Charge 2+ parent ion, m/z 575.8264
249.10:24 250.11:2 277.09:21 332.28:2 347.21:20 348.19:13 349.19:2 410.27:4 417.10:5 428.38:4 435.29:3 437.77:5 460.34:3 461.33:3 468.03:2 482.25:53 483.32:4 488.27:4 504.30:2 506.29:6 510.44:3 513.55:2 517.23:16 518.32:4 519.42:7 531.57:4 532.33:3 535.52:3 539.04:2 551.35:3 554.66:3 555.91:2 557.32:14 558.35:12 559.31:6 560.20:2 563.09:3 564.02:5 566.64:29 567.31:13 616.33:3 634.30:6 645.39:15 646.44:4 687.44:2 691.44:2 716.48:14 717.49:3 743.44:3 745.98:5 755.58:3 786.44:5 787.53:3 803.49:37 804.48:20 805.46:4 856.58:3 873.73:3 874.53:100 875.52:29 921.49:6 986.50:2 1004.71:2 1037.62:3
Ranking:
#1 LYASAQGISLK [secure, 99%]
Mods: none
Calculated mass: 1149.6394 Da
Error: -1.0 ppm
Explained intensity: 61%
Order taken from the database: S9-K11
Fragment annotation:
249.10 a2
277.09 b2
347.21 y3
348.19 b3
435.29 b4
460.34 y4
488.27 b5-H2O
506.29 b5
517.23 y5
518.32 y5 M+1
566.64 parent-H2O++
616.33 b6-H2O
634.30 b6
645.39 y6
646.44 y6 M+1
691.44 b7
716.48 y7
717.49 y7 M+1
803.49 y8
856.58 y9-H2O
874.53 y9
875.52 y9 M+1
986.50 b10-H2O
1037.62 y10

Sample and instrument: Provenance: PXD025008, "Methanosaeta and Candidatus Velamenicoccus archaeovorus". Experimental condition: run type: fraction series; organism: Methanosaeta and Candidatus Velamenicoccus archaeovorus (enrichment culture); material: cells; medium: methanogenic medium with limonene as carbon source; extract: 10 000 S pellet (10kS cells); fraction: gel slice 01. Peptides were produced with trypsin as the protease. Mass spectrometer: LTQ Orbitrap Velos. Fragmentation method: CID. Fragments were measured at unit resolution, so match them within 0.5 m/z.